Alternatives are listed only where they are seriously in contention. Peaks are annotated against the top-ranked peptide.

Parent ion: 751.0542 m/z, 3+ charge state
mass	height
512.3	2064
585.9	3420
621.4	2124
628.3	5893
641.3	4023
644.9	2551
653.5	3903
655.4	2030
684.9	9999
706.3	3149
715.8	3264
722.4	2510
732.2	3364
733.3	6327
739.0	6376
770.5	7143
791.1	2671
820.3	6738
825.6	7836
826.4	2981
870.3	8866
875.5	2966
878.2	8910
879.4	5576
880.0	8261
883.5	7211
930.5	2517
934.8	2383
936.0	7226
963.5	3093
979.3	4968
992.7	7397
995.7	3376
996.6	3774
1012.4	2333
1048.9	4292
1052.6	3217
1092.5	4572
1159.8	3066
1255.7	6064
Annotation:
| m/z | ion |
|---|---|
| 512.3 | y4 |
| 641.3 | y5 +E |
| 770.5 | y6 +E |
| 883.5 | y7 +I |
| 996.6 | y8 +L |
| 1159.8 | y9 +Y |
| 979.3 | b8 |
| 1092.5 | b9 +I |
| 1255.7 | b10 +Y |
| 628.3 | b10²⁺ |
| 684.9 | b11²⁺ +L |
| 870.3 | b14²⁺ +IEE |
| 936.0 | b15²⁺ +M |
| 992.7 | b16²⁺ +L |
| 1048.9 | b17²⁺ +L |
ID: VVC(+57.02)NYLDDIYLIEEMLLK(+8.01) 0.90
Modified residues: carbamidomethylation on C3 and a heavy SILAC label on K18
Monoisotopic mass: 2250.1407 Da
Precursor error: +0.0 ppm
Matched intensity: 46%
Backbone bonds with an ion: 10 of 17
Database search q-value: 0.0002
Source protein: Uncharacterized protein (NWMN_2405, A0A0H3KAI5)
Protein positions: 113-130
Organism: Staphylococcus aureus
Measured neutral mass: 2250.141 Da

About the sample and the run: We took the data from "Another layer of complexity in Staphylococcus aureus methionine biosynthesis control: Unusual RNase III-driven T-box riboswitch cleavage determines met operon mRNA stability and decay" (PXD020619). The sample originates from Staphylococcus aureus subsp. aureus str. Newman. Sample details: strain: Newman; material: cells; medium: chemically defined medium without methionine; treatment: methionine addition after methionine deprivation; dose: 10 mM methionine. Protein cleavage by trypsin. Fragment masses are of low resolution, good to about 0.5 m/z.